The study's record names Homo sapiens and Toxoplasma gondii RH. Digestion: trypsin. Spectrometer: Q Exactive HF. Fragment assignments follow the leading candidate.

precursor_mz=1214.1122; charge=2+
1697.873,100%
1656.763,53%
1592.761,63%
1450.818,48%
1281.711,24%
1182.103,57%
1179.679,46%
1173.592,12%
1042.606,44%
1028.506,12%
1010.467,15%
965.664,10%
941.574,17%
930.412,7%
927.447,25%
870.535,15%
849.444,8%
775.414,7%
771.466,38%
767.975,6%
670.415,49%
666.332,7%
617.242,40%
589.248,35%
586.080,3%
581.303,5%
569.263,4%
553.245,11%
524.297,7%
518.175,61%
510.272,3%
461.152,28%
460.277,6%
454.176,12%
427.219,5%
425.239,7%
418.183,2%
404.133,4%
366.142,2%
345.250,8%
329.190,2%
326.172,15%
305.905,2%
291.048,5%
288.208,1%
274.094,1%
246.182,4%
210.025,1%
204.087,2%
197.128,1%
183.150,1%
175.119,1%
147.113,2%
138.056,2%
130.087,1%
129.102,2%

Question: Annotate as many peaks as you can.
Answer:
ion	m/z
y1 +K	147.113
y2 +V	246.182
y3 +V	345.250
y4 +D	460.277
y6 +PL	670.415
y7 +T	771.466
y8 +V	870.535
y9 +A	941.574
y10 +T	1042.606
y11 +H	1179.679
y14 +GLT	1450.818
y16 +SC(cam)	1697.873
y16++	849.444
b2 +C(pyrocam)M(ox)	291.048
b3 +L	404.133
b4 +G	461.152
b5 +G	518.175
b6 +V	617.242
b16	1656.763
y1-H2O	129.102
y1-NH3	130.087
b5-CH4SO	454.176
b6-CH4SO	553.245
b7-CH4SO	666.332
b16-CH4SO	1592.761
a6	589.248
parent-CH4SO++	1182.103
internal PLD	326.172
internal PLDV	425.239
internal TPLD	427.219

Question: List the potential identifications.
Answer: C(pyrocam)M(ox)LGGVLSC(cam)GLTHTAVTPLDVVK
P(correct): 0.90

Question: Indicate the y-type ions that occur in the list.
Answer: y1, y2, y3, y4, y6, y7, y8, y9, y10, y11, y14 and y16.